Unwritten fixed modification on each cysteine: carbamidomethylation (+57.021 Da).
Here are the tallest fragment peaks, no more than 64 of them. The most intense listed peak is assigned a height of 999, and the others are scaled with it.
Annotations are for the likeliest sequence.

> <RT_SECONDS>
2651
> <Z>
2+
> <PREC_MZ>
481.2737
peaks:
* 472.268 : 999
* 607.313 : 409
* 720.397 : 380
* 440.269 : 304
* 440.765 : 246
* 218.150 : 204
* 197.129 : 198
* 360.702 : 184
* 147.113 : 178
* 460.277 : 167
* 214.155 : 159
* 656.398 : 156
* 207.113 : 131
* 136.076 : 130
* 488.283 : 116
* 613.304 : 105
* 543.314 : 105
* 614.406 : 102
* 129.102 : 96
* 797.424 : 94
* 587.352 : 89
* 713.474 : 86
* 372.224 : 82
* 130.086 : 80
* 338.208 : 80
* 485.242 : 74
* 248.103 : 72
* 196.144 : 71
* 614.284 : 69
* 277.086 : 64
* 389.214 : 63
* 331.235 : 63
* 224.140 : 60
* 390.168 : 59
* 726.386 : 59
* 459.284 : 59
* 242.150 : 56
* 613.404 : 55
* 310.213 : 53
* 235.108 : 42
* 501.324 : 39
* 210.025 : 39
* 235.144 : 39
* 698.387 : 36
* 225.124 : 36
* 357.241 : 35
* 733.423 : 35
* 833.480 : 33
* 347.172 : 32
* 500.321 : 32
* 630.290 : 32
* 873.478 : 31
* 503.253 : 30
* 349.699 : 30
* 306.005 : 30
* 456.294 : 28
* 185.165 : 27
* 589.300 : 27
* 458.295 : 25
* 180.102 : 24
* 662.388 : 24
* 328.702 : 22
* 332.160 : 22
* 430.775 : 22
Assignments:
y1 +K 147.113
y2 +A 218.150
y3 +I 331.235
y4 +E 460.277
y5 +M[Oxidation] 607.313
y6 +I 720.397
y6++ 360.702
y7 +L 833.480
b2 +QL 242.150
y1-H2O 129.102
y1-NH3 130.086
y5-CH4SO 543.314
y5-H2O 589.300
y6-CH4SO 656.398
y6-CH4SO++ 328.702
b2-H2O 224.140
b2-NH3 225.124
b3-NH3 338.208
b4-NH3 485.242
b5-H2O 613.304
b5-NH3 614.284
b6-H2O 726.386
b7-H2O 797.424
a2 214.155
precursor-H2O++ 472.268
internal-M[Oxidation]E 277.086
internal-IM[Oxidation]E 390.168
internal-LIM[Oxidation]E 503.253
Putative IDs:
1. QLIM[Oxidation]EIAK (near certain, 99%)
Modifications: oxidation on M4
Bond coverage: 7 of 7
Protein match: Type I-E CRISPR-associated protein Cas7/Cse4/CasC (cbdbA1520, A0A916KN74)
Protein positions: 71-78
Organism: Dehalococcoides mccartyi
Neutral mass: 960.533 Da
Residues whose order the peaks leave open: none

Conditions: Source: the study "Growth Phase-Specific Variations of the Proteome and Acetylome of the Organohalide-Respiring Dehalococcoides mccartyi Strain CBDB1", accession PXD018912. Origin (species): Dehalococcoides mccartyi CBDB1. Protease used: trypsin.